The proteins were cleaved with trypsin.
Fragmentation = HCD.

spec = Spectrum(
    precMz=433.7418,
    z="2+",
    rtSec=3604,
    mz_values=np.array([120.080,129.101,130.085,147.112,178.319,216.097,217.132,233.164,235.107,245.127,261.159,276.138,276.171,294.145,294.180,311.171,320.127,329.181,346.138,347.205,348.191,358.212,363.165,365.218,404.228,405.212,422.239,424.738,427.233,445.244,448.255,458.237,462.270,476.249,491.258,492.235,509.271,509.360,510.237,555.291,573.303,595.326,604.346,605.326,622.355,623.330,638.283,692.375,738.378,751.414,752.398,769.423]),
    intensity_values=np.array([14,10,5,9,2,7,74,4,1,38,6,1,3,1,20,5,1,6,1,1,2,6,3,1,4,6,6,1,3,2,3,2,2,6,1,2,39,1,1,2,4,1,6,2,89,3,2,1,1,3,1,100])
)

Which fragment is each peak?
{"y6": 769.423, "y5": 622.355, "a2": 217.132, "y4": 509.271, "b2": 245.127, "y2": 294.180, "Imm-F": 120.080, "y1-H2O": 129.101, "y1": 147.112, "internal SQ": 216.097, "y3": 422.239, "internal LSQ": 329.181, "y3-NH3": 405.212, "b3": 358.212, "internal FLSQ": 476.249, "y5-H2O": 604.346, "internal FL": 261.159, "y1-NH3": 130.085, "internal LSQ-H2O": 311.171, "internal FL-CO": 233.164, "b5": 573.303, "y3-H2O": 404.228, "y2-H2O": 276.171, "internal SQF": 363.165, "y6-H2O": 751.414, "b4-H2O": 427.233, "b4": 445.244, "internal FLS": 348.191, "b5-H2O": 555.291, "y5-NH3": 605.326, "y6-NH3": 752.398, "y4-H2O": 491.258, "precursor-H2O 2+": 424.738}

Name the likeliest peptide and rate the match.
PFLSQFK, probability 99%

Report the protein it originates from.
RHTO0S05e10352g1_1 (RHTO0S_05e10352g, A0A061B072, Rhodotorula toruloides), residues 538 to 544; number of other genes with the same peptide: 2.

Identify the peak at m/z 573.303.
m/z: 573.303 | Ion: b5 | Description: the first 5 residues (PFLSQ), charge 1+

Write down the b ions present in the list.
b2, b3, b4 and b5.

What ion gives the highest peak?
Peak m/z 769.423 -> y6: the last 6 residues (FLSQFK), charge 1+.